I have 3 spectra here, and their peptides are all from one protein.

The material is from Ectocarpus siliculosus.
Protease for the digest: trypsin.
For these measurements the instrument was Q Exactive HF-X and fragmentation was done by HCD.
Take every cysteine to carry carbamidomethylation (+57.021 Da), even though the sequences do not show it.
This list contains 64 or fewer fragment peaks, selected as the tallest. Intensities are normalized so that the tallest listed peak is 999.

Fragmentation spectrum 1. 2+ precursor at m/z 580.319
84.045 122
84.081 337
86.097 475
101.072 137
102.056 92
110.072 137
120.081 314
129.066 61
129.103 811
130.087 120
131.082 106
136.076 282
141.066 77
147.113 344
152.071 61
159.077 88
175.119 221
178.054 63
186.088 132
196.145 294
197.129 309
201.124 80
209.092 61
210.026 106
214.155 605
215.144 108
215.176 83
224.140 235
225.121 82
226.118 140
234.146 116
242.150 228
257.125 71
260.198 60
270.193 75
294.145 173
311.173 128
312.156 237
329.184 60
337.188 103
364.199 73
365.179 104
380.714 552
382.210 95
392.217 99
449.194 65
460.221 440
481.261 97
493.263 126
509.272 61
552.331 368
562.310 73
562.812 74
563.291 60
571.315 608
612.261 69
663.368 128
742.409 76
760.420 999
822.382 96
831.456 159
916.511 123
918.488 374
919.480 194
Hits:
* QLSAPGLTSASK - near certain
Fragment matches:
  147.11 y1
  234.15 y2
  392.22 y4
  493.26 y5
  663.37 y7
  760.42 y8
  380.71 y8²⁺
  831.46 y9
  918.49 y10
  242.15 b2
  329.18 b3
  129.10 y1-H2O
  130.09 y1-NH3
  742.41 y8-H2O
  224.14 b2-H2O
  225.12 b2-NH3
  311.17 b3-H2O
  312.16 b3-NH3
  382.21 b4-H2O
  101.07 a1
  214.16 a2
  571.32 prec-H2O²⁺
  131.08 int(SA-CO)
  141.07 int(SA-H2O)
  159.08 int(SA)
  201.12 int(LS)
  226.12 int(APG)
  84.05 imm(Q-NH3)
  84.08 imm(K-NH3)
  86.10 imm(L/I)

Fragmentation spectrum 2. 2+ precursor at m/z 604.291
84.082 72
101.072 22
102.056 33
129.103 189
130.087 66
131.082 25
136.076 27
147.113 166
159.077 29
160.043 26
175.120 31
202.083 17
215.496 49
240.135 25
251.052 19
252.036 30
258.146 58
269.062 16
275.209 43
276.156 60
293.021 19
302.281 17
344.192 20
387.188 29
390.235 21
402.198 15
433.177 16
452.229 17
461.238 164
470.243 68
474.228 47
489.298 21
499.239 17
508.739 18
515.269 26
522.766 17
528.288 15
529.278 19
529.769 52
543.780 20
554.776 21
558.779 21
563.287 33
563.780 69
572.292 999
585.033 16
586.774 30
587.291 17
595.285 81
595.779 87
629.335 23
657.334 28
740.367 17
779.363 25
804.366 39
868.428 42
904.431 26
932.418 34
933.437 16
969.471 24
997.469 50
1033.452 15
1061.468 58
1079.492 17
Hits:
* GGSGLREM[Oxidation]QEK - near certain
Fragment matches:
  147.11 y1
  276.16 y2
  202.08 b3
  528.29 b6
  657.33 b7
  804.37 b8
  932.42 b9
  1061.47 b10
  129.10 y1-H2O
  130.09 y1-NH3
  258.15 y2-H2O
  387.19 y3-NH3
  740.37 b8-CH4SO
  868.43 b9-CH4SO
  997.47 b10-CH4SO
  629.34 a7
  904.43 a9
  572.29 prec-CH4SO²⁺
  595.29 prec-H2O²⁺
  595.78 prec-NH3²⁺
  84.08 imm(K-NH3)
  101.07 imm(Q)
  102.06 imm(E)

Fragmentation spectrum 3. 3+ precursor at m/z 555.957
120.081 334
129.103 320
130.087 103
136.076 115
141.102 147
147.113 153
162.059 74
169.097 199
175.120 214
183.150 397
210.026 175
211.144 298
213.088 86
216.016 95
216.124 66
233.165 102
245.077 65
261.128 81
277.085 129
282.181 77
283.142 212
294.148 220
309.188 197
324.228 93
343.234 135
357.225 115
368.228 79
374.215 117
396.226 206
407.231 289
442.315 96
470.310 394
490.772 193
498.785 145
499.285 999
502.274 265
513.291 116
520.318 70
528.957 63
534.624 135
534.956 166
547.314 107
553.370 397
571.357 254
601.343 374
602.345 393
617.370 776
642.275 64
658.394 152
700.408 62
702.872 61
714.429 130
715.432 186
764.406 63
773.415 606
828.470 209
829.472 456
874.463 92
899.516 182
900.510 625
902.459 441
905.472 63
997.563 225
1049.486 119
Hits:
* RVTITSDEM[Oxidation]PILM[Oxidation]K - near certain
Fragment matches:
  147.11 y1
  294.15 y2
  407.23 y3
  520.32 y4
  617.37 y5
  309.19 y5²⁺
  764.41 y6
  357.23 b3
  470.31 b4
  571.36 b5
  658.39 b6
  773.42 b7
  902.46 b8
  1049.49 b9
  129.10 y1-H2O
  130.09 y1-NH3
  343.23 y3-CH4SO
  553.37 y5-CH4SO
  700.41 y6-CH4SO
  120.08 b2-NH3²⁺
  442.32 a4
  874.46 a8
  534.62 prec-CH4SO³⁺
  324.23 int(PIL)
  534.96 prec-CH4SO³⁺ M+1
Probable second peptide in the scan: LPANLVQAQR (2+, m/z 555.32): y1 175.12, b2 211.14, b3 282.18, y3 374.22, b4 396.23, y4 502.27, y5 601.34, y6 714.43, y7 828.47

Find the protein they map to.
K Homology domain-containing protein (Esi_0037_0044, D8LLL1).

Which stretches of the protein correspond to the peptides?
GGSGLREMQEK (115-125), QLSAPGLTSASK (557-568), RVTITSDEMPILMK (620-633).

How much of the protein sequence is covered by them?
Coverage 5% (37/762 residues).